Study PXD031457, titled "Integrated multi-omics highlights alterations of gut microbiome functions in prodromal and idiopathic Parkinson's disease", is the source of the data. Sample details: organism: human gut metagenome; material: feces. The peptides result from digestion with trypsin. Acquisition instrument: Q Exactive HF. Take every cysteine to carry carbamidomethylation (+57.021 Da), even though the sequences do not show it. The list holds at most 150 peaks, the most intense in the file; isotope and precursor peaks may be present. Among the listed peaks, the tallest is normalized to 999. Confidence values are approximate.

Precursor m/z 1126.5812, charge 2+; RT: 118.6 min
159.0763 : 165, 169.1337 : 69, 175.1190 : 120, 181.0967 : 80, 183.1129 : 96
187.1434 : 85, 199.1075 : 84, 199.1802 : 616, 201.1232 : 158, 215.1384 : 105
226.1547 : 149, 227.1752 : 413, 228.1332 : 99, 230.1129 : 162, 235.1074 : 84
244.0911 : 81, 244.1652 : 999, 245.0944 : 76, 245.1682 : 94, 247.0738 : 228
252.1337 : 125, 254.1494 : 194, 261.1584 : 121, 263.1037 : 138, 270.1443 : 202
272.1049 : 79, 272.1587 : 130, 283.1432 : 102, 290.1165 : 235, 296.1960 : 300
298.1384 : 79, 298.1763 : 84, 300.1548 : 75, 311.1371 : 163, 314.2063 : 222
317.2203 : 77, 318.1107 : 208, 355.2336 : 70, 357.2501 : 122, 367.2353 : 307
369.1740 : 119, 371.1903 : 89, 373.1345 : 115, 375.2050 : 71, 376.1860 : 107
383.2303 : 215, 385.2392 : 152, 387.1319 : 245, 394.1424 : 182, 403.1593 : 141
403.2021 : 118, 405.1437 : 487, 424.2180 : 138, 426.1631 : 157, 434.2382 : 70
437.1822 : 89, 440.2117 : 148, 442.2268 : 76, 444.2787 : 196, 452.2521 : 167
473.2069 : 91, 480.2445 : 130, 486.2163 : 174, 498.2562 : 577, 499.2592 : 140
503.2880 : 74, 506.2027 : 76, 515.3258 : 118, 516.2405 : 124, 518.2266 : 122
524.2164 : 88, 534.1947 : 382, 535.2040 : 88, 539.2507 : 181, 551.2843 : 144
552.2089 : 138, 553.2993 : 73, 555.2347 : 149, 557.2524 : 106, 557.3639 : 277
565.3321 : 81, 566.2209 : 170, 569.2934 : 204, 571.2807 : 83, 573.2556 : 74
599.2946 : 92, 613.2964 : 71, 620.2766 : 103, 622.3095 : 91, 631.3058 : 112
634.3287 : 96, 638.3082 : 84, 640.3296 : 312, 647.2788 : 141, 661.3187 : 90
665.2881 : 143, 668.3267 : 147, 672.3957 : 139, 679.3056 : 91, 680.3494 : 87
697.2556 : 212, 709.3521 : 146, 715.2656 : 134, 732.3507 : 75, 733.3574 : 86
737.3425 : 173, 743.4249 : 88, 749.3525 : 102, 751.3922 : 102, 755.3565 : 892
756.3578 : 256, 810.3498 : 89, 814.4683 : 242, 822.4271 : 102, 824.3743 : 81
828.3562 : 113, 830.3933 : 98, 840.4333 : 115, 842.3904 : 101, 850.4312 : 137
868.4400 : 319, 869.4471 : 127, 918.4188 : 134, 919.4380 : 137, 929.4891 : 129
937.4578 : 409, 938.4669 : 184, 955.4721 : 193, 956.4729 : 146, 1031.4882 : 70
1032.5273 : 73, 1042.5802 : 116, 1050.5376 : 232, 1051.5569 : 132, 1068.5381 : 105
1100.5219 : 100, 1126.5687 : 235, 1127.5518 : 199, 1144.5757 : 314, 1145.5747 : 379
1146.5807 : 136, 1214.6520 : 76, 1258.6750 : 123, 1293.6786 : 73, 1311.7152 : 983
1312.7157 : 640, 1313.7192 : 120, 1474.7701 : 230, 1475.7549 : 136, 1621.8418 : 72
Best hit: LISAMDFYPTALDAADISIPK
Match probability: 99%
Modifications: none | Molecular formula: C103H162N22O32S | Error: +1.4 ppm | Intensity explained: 42% | Bonds covered: 16 of 20 | Order not shown by the fragments: M5-D6, T10-A11, P20-K21
Fragment assignments: 244.1652 is y2, 357.2501 is y3, 444.2787 is y4, 557.3639 is y5, 672.3957 is y6, 743.4249 is y7, 814.4683 is y8, 929.4891 is y9, 1042.5802 is y10, 1214.6520 is y12, 1311.7152 is y13, 1474.7701 is y14, 1621.8418 is y15, 227.1752 is b2, 314.2063 is b3, 385.2392 is b4, 631.3058 is b6, 226.1547 is y2-H2O, 1293.6786 is y13-H2O, 296.1960 is b3-H2O, 367.2353 is b4-H2O, 613.2964 is b6-H2O, 199.1802 is a2, 252.1337 is internal PTA-H2O, 254.1494 is internal ISA-H2O, 270.1443 is internal PTA, 272.1049 is internal SAM-H2O, 272.1587 is internal ISA, 290.1165 is internal SAM, 298.1763 is internal SIP, 300.1548 is internal ALD, 318.1107 is internal AMD, 371.1903 is internal ALDA, 373.1345 is internal DAAD, 383.2303 is internal PTAL, 394.1424 is internal MDF, 403.2021 is internal ISAM, 405.1437 is internal SAMD, 426.1631 is internal DFY, 498.2562 is internal PTALD, 569.2934 is internal PTALDA, 245.1682 is y2 isotope, 499.2592 is internal PTALD isotope, 1312.7157 is y13 isotope, 1313.7192 is y13 2nd isotope